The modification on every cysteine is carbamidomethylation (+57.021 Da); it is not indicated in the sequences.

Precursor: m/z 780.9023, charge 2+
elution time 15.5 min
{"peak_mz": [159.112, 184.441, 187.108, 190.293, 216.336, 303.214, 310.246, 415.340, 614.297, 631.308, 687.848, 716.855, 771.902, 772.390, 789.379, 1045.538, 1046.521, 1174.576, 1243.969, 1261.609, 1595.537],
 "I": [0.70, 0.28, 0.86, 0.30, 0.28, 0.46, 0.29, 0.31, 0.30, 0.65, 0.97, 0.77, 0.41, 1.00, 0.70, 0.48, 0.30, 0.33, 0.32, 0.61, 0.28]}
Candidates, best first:
* SVLSEQKENGADRK (prob. 90%)
Molecular formula: C63H109N21O25
Share of listed intensity explained: 68%
Backbone bonds with an ion: 6 of 13
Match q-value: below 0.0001
Protein match: Aminomethyltransferase (gcvT, A0ABN3ZFM5)
Residues: 271-284
Taxon: Bacillus atrophaeus
Observed mass: 1559.790 Da
Order taken from the database: S1-V2, Q6-K7, E8-D12, R13-K14
Fragment assignments: 159.11 [a2], 187.11 [b2], 303.21 [y2], 631.31 [y11++], 687.85 [y12++], 771.90 [parent-H2O++], 772.39 [parent-NH3++], 789.38 [y7], 1045.54 [y9], 1174.58 [y10], 1261.61 [y11]

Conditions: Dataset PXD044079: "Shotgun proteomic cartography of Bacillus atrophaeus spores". organism=Bacillus atrophaeus ATCC 9372. Sample details: strain: ATCC 9372; material: spores; extract: SDS-PAGE single band, trypsin digest. Digestion of the proteins employed trypsin. Data acquired on Q Exactive HF.